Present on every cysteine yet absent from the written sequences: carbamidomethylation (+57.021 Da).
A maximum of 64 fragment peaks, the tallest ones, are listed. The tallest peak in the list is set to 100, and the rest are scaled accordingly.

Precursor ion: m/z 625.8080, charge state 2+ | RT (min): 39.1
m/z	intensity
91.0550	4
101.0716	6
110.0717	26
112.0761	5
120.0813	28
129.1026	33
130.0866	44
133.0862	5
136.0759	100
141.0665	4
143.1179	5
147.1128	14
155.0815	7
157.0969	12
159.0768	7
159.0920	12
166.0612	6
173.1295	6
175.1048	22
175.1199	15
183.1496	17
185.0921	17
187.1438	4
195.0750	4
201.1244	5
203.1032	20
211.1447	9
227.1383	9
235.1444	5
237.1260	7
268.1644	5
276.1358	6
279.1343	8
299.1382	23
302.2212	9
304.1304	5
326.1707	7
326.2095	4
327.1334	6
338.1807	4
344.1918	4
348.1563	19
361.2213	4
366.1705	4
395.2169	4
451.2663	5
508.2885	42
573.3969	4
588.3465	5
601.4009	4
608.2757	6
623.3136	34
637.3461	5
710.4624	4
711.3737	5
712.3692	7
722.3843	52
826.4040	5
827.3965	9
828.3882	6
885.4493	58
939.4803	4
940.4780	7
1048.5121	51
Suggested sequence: TTYYVDFSVR
Probability: 0.99
Competing matches: n/a
PTMs: none; Monoisotopic mass: 1249.5979 Da; Bond coverage: 7 of 9; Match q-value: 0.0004; Precursor neutral mass: 1249.601 Da; Order not shown by the fragments: S8-V9
Peak labels: F immonium 120.0813, Y immonium 136.0759, y1 175.1199, b2-H2O 185.0921, b2 203.1032, internal YY-CO 299.1382, internal YY 327.1334, y3-NH3 344.1918, b3-H2O 348.1563, y3 361.2213, b3 366.1705, y4 508.2885, y5 623.3136, y6 722.3843, y7 885.4493, y8 1048.5121

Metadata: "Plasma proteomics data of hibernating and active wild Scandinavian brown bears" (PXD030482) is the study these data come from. Organism(s): Ursus arctos arctos. The sample: material: blood plasma (EDTA); extract: 50K MWCO filter permeate. Protease for the digest: trypsin. Fragment spectra were generated by HCD and measured on Q Exactive HF.